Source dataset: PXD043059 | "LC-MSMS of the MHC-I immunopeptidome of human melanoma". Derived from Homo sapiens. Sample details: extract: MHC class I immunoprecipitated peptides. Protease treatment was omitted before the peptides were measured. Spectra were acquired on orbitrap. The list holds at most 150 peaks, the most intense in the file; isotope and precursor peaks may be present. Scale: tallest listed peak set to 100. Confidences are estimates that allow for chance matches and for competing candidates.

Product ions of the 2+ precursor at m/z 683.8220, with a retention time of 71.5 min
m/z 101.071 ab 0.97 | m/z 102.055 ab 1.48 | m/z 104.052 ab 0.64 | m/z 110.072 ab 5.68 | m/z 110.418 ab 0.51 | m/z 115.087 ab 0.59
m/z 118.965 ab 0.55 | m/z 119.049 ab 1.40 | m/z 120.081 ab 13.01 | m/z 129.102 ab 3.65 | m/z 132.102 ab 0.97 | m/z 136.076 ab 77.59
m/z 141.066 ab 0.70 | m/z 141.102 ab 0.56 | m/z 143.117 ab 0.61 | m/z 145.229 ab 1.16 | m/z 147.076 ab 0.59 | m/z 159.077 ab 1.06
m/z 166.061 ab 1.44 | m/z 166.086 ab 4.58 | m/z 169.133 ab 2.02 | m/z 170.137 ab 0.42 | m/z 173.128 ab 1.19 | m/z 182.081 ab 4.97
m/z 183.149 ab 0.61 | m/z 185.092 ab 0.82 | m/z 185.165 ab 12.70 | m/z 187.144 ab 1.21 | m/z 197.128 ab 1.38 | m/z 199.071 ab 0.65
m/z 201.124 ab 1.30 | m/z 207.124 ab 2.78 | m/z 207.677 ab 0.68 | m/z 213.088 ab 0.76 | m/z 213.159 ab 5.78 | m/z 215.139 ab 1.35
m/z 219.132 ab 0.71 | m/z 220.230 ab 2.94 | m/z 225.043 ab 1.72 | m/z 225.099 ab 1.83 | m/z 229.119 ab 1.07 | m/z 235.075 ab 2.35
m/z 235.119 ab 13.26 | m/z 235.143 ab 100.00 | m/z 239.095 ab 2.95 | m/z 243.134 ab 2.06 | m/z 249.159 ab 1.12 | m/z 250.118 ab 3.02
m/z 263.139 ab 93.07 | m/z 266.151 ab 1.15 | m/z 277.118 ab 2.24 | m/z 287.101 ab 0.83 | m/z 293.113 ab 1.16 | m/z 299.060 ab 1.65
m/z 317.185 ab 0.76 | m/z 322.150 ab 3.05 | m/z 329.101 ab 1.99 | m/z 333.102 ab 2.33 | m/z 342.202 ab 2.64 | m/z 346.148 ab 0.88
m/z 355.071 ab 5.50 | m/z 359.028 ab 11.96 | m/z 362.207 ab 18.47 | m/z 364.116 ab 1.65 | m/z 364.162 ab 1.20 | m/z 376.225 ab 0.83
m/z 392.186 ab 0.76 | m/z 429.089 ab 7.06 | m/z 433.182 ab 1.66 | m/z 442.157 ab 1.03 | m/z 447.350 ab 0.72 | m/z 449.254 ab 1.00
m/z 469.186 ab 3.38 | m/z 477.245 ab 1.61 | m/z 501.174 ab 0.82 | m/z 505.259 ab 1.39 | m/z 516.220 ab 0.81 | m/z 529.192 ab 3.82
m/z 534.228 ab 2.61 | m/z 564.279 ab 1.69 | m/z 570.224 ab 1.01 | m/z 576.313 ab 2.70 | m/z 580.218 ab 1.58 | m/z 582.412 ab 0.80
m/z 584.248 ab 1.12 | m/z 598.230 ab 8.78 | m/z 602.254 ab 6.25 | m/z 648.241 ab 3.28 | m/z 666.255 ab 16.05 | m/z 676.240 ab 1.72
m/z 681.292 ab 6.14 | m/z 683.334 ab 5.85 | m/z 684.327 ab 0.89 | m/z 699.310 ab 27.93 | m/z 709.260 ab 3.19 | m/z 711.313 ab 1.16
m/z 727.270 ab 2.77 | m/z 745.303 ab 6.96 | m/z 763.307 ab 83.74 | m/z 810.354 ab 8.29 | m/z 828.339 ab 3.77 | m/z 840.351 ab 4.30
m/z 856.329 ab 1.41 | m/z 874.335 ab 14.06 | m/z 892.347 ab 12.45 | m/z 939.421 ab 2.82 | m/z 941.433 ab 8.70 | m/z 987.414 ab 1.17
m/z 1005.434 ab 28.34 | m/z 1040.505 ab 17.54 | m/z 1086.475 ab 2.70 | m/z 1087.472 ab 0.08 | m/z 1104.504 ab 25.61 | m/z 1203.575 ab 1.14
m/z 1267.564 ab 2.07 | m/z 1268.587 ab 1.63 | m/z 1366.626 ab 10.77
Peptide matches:
* VYVIEPHSM(+15.99)EF - 0.99
Chemical formula: C63H91N13O19S
Precursor mass error: +1.4 ppm
Explained intensity: 82%
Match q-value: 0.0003
Taxon: Homo sapiens
Observed mass: 1365.629 Da
Assignments:
166.086 y1+
529.192 y4+
666.255 y5+
763.307 y6+
892.347 y7+
1005.434 y8+
1104.504 y9+
1267.564 y10+
263.139 b2+
362.207 b3+
277.118 y2-H2O+
602.254 y5-CH4SO+
648.241 y5-H2O+
699.310 y6-CH4SO+
745.303 y6-H2O+
874.335 y7-H2O+
941.433 y8-CH4SO+
987.414 y8-H2O+
1040.505 y9-CH4SO+
1203.575 y10-CH4SO+
235.143 a2+
1366.626 parent+
185.165 internal VI-CO
207.124 internal PH-CO
213.159 internal VI
215.139 internal IE-CO
225.099 internal HS
235.075 internal SM(+15.99)
235.119 internal PH
243.134 internal IE
322.150 internal PHS
342.202 internal VIE
364.116 internal SM(+15.99)E
364.162 internal EPH
376.225 internal YVI
469.186 internal PHSM(+15.99)
477.245 internal IEPH
501.174 internal HSM(+15.99)E
598.230 internal PHSM(+15.99)E
102.055 imm. E
104.052 imm. M
110.072 imm. H
120.081 imm. F
136.076 imm. Y